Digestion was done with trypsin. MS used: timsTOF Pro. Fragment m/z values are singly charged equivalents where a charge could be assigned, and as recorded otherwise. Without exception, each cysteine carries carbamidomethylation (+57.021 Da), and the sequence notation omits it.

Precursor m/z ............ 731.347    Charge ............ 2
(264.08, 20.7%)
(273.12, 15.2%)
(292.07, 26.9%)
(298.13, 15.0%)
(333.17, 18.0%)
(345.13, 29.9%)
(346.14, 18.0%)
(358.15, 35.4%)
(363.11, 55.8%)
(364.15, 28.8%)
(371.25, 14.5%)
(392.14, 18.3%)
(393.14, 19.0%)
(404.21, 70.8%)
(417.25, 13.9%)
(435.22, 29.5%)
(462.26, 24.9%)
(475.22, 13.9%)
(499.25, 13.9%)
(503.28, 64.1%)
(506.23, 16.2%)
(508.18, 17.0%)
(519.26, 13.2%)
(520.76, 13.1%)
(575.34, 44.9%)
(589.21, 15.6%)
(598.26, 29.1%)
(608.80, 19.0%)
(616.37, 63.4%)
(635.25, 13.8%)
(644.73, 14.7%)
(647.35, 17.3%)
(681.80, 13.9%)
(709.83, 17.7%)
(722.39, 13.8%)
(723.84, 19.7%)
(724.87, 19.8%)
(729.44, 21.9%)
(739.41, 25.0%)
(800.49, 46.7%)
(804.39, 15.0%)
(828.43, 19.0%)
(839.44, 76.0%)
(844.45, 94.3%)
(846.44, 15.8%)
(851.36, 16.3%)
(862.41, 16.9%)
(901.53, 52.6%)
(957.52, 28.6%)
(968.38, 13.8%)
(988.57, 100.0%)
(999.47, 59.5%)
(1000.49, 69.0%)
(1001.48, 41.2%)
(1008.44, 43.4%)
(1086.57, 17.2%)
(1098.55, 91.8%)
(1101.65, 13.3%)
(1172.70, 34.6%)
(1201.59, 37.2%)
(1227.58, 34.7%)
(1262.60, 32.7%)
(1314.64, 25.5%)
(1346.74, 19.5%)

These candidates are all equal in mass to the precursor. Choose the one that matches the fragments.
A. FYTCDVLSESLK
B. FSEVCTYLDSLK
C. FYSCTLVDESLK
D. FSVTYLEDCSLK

The answer is B, FSEVCTYLDSLK. Match counts for b and y ions: 1 for A, 8 for B, 1 for C and 3 for D.

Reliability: very high
Peak labels: 462.26 [y4], 575.34 [y5 +L], 839.44 [y7 +TY], 999.47 [y8 +C], 1098.55 [y9 +V], 1227.58 [y10 +E], 1314.64 [y11 +S], 364.15 [b3 +FSE], 346.14 [b3-H2O]